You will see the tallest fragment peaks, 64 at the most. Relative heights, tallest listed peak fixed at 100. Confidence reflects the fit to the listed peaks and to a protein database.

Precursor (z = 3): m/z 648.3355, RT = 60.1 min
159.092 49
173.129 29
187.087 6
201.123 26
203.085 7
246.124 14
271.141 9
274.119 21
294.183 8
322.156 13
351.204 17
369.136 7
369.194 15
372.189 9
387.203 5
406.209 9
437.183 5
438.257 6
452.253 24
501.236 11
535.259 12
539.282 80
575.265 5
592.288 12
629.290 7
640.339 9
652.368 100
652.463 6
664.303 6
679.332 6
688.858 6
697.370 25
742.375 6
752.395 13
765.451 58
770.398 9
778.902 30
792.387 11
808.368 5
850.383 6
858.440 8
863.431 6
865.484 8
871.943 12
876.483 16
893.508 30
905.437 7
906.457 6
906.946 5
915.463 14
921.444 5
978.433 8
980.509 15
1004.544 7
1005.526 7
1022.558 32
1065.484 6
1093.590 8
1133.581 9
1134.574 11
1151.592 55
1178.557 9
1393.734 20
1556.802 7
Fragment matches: 294.183 (y(2)), 351.204 (y(3)), 452.253 (y(4)), 539.282 (y(5)), 652.368 (y(6)), 765.451 (y(7)), 893.508 (y(8)), 1022.558 (y(9)), 1151.592 (y(10)), 1393.734 (y(11)), 697.370 (y(11)²⁺), 1556.802 (y(12)), 778.902 (y(12)²⁺), 871.943 (y(13)²⁺), 915.463 (y(14)²⁺), 201.123 (b(2)), 387.203 (b(3)), 921.444 (b(6)), 1178.557 (b(8)), 876.483 (y(8)-NH3), 438.257 (y(8)-H2O²⁺), 1004.544 (y(9)-H2O), 1005.526 (y(9)-NH3), 1133.581 (y(10)-H2O), 1134.574 (y(10)-NH3), 688.858 (y(11)-NH3²⁺), 770.398 (y(12)-NH3²⁺), 863.431 (y(13)-NH3²⁺), 906.457 (y(14)-H2O²⁺), 906.946 (y(14)-NH3²⁺), 369.194 (b(3)-H2O), 173.129 (a(2)), 246.124 (int SW-CO), 274.119 (int SW), 372.189 (int K[GG]E), 406.209 (int YK[GG]), 437.183 (int SWY), 592.288 (int WYK[GG]), 629.290 (int K[GG]EEQ), 159.092 (imm(W))
Putative peptide: ISWYK[GG]EEQLLSTGFK
Conf.: high, 99%
Modifications: a diglycine remnant of ubiquitin on K5
Elemental formula: C90H135N21O27
Calculated monoisotopic mass: 1941.9836 Da
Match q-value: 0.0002
Source protein: Titin (Ttn, A2ASS6)
Location: 3276-3290
Taxon: Mus musculus
Neutral mass: 1941.985 Da
Stretches of unproven order: F14-K15

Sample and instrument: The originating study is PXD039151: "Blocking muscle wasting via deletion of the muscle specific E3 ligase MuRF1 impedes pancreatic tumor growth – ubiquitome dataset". This sample is of Mus musculus origin. Recorded for this sample: material: tibialis anterior muscle (pooled); extract: diGly (K-ε-GG) ubiquitin remnant peptide enrichment. The proteins underwent trypsin digestion. The measurements used Orbitrap Fusion Lumos as the mass spectrometer and HCD for fragmentation.